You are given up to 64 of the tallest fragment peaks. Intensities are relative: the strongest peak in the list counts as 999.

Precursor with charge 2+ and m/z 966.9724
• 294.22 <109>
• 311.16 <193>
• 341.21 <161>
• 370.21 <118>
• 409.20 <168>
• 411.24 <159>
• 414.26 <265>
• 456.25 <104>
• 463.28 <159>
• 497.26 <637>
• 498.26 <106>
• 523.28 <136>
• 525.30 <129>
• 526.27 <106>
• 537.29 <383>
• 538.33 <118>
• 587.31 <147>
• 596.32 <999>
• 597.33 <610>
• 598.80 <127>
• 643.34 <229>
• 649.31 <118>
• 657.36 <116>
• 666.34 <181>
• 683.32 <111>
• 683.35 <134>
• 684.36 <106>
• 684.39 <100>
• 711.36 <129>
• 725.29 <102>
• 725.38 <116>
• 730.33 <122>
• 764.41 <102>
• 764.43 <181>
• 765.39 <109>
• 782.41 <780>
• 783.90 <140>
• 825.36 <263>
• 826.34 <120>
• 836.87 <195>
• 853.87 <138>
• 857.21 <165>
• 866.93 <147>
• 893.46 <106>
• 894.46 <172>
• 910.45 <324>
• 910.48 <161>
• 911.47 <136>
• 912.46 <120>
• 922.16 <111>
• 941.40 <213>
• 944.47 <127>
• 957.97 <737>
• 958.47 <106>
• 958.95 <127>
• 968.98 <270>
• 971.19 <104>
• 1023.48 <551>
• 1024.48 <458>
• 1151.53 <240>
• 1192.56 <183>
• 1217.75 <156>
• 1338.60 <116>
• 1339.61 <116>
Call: APEAQVSVQPNFQQDKF
P(correct): 98%
Alternative assignments: -
Monoisotopic mass: 1931.9377 Da
Precursor error: -3.9 ppm
Protein: Prostaglandin-H2 D-isomerase (PTGDS, P41222)
Residues: 23-39
Measured neutral mass: 1931.930 Da
Matched peaks: 294.22 y2, 341.21 a4, 409.20 y3, 497.26 b5, 498.26 b5 isotope, 537.29 y4, 538.33 y4 isotope, 596.32 b6, 666.34 b7-NH3, 683.35 b7, 764.43 b8-H2O, 782.41 b8, 893.46 b9-NH3, 910.45 b9, 957.97 p-H2O 2+, 1023.48 y8, 1024.48 y8 isotope, 1151.53 y9

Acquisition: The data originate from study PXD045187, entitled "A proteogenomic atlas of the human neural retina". Taxon: Homo sapiens. Conditions of this sample: material: neural retina; clinical group: healthy (no visual impairment). The protease here was chymotrypsin. For these measurements the instrument was timsTOF Pro 2. Expect fragment mass errors of up to 0.5 m/z.